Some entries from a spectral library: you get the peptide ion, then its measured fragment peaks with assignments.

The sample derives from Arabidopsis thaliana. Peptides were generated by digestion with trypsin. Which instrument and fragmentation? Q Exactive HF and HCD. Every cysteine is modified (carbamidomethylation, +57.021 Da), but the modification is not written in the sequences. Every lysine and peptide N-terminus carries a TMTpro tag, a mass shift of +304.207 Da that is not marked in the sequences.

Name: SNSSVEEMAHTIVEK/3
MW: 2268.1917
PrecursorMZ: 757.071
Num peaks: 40
101.072 8
102.055 13 imm E
104.053 10 imm M
110.072 100 imm H
120.081 14
136.076 14
185.092 12
209.103 8 internal AH
230.170 39
232.177 9
239.114 13 internal HT
259.093 10 internal EE
305.214 35 whole tag
381.209 12
388.288 22
404.283 13
451.320 75 y1
454.736 12
503.351 10
519.258 8
562.352 8 y2-H2O
564.404 19
580.363 36 y2
593.322 8 b3
604.401 16
662.343 11 b4-H2O
679.431 42 y3
680.357 20 b4
688.826 9 b10 2+
717.483 15
730.344 14 b11-H2O 2+
739.349 9 b11 2+
779.422 22 b5
792.515 24 y4
893.563 21 y5
908.481 17
933.558 13
1037.529 30
1168.577 17
1239.617 23
Certainty: 99%

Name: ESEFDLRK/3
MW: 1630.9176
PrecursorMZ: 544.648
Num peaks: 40
102.056 12 imm E
110.072 21
120.081 36 imm F
136.076 21
166.054 9
175.119 26
230.171 38
253.166 14
270.193 11
288.203 51
305.215 53 whole tag
360.757 100 y3 2+
388.288 23
404.283 12
406.262 9 a1
434.256 24 b1
451.320 73 y1
520.306 10
521.289 11 b2
548.372 23
560.373 12
561.372 14
563.381 21
564.382 25
565.388 43
590.398 12 y2-NH3
600.314 17
650.332 28 b3
730.397 9
736.899 13
737.904 19
738.405 20
738.907 29
912.447 43
1311.703 9
1313.701 10
1317.719 16
1319.725 19
1321.732 29
1323.734 28
Certainty: 98%

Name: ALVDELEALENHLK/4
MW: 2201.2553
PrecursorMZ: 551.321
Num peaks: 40
100.900 11
102.056 22 imm E
110.072 10 imm H
120.082 10
159.092 16
171.883 8
172.521 8
209.622 7
217.082 10
230.171 28
243.135 9
245.077 13
250.119 34
268.130 13
301.772 17
305.215 19 whole tag
335.969 7
348.259 7 a1
376.252 31 b1
385.012 8
388.290 10
418.298 46
450.317 8
451.320 63 y1
463.772 7 y5-H2O 2+
489.336 62 b2
508.342 12
564.406 23 y2
564.840 13 y7 2+
588.405 21 b3
596.796 8
609.289 8
632.394 100
703.437 26 b4
717.482 11
745.477 61
788.443 8
789.472 8
832.483 26 b5
1002.718 8
Certainty: 99%